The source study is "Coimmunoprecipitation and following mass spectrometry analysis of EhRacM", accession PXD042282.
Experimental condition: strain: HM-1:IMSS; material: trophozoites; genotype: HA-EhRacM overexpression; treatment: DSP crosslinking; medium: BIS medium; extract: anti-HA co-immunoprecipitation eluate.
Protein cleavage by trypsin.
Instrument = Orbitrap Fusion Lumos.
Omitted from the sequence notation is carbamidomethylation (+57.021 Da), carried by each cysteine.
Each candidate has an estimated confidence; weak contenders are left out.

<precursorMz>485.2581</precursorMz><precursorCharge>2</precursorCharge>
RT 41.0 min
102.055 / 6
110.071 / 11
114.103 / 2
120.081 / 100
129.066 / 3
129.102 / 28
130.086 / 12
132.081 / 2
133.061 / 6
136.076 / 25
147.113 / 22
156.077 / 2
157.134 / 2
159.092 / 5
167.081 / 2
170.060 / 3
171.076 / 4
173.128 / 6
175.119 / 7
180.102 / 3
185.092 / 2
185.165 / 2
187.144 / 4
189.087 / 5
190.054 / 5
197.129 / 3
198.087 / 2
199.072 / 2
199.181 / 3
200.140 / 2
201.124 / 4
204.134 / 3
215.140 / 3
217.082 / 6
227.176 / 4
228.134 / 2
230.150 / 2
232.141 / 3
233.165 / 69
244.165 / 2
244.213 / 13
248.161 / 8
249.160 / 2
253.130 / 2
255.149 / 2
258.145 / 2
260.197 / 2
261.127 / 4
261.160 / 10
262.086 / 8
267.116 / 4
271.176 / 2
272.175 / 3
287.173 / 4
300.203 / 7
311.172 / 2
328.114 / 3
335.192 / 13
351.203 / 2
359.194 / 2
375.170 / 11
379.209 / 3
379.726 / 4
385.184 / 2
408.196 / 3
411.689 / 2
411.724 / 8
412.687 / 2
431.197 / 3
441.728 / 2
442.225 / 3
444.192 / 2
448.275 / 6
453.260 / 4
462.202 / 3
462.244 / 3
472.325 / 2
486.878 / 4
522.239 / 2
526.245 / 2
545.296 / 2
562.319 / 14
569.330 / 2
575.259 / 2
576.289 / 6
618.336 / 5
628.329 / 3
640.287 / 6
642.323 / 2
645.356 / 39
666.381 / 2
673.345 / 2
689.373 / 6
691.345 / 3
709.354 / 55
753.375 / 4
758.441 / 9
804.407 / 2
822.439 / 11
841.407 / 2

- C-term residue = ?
  That is lysine (K).

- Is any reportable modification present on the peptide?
  Yes. Modification(s): oxidation on M3.

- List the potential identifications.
  #1 FIM(ox)NLSTK 99%

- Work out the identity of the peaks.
  147.113: y1; 248.161: y2; 335.192: y3; 448.275: y4; 562.319: y5; 709.354: y6; 822.439: y7; 411.724: y7 2+; 261.160: b2; 408.196: b3; 522.239: b4; 129.102: y1-H2O; 130.086: y1-NH3; 230.150: y2-H2O; 545.296: y5-NH3; 645.356: y6-CH4SO; 691.345: y6-H2O; 758.441: y7-CH4SO; 379.726: y7-CH4SO 2+; 233.165: a2; 453.260: p-CH4SO 2+; 171.076: int ST-H2O; 173.128: int LS-CO; 189.087: int ST; 200.140: int NL-CO; 201.124: int LS; 228.134: int NL; 261.127: int IM(ox); 262.086: int M(ox)N; 375.170: int IM(ox)N; 462.202: int M(ox)NLS; 120.081: F immonium

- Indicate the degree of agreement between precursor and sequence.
  A theoretical m/z of 485.2573 puts the error at +1.6 ppm.

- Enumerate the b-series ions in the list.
  b2, b3 and b4.